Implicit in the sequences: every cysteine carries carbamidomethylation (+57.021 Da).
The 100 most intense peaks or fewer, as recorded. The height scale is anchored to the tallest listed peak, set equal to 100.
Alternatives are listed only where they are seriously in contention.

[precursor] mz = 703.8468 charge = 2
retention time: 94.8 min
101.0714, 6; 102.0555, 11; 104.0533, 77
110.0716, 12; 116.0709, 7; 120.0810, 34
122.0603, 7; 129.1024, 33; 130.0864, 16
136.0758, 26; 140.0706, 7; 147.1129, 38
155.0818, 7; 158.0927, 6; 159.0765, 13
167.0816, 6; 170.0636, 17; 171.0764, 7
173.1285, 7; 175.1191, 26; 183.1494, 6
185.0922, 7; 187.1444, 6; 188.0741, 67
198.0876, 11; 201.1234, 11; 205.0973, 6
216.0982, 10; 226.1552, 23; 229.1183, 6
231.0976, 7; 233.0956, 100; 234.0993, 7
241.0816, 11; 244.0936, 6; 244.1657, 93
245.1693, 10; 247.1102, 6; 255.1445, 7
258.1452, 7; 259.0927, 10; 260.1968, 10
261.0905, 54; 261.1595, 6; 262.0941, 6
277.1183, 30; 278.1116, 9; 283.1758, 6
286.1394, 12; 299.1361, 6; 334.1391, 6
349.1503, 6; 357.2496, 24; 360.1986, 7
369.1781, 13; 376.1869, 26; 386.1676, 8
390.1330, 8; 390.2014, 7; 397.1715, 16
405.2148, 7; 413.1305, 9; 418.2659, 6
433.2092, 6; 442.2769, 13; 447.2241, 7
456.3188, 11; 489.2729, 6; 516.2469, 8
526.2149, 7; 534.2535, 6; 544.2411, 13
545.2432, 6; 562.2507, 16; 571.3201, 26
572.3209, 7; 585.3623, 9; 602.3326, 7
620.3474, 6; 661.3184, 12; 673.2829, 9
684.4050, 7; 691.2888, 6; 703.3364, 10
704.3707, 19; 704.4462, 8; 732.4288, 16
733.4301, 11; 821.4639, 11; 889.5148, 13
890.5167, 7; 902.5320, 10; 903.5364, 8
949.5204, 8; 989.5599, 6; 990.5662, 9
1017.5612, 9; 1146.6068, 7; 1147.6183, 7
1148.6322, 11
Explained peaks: 147.1129 y1 +K, 244.1657 y2 +P, 357.2496 y3 +L, 456.3188 y4 +V, 585.3623 y5 +E, 732.4288 y6 +F, 902.5320 y8 +GL, 1017.5612 y9 +D, 1146.6068 y10 +E, 261.0905 b2 +ME, 390.1330 b3 +E, 129.1024 y1-H2O, 130.0864 y1-NH3, 226.1552 y2-H2O, 233.0956 a2, 286.1394 internal DGL, 376.1869 internal FEV, 390.2014 internal LFE, 433.2092 internal DGLF, 447.2241 internal GLFE, 489.2729 internal LFEV, 102.0555 E immonium, 104.0533 M immonium, 120.0810 F immonium, 234.0993 a2+i, 245.1693 y2+i, 262.0941 b2+i, 733.4301 y6+i, 903.5364 y8+i, 1147.6183 y10+i
Interpretation: MEEDGLFEVLPK (99%)
Formula: C63H99N13O21S
Theoretical neutral mass: 1405.6799 Da
Precursor error: -0.6 ppm
Matched intensity: 48%
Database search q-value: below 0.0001
Protein: Small ribosomal subunit protein uS2 (rpsB, P66543)
Position in protein: 120-131
Residues whose order the peaks leave open: M1-E2, G5-L6

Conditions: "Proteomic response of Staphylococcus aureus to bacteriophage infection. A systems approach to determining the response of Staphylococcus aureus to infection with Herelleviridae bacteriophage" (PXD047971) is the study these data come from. Material from Staphylococcus aureus was analysed. Sample details: strain: SA191REV (sequence type 239); material: cells; medium: LB. Proteins were proteolysed with trypsin. The data come from Q Exactive HF.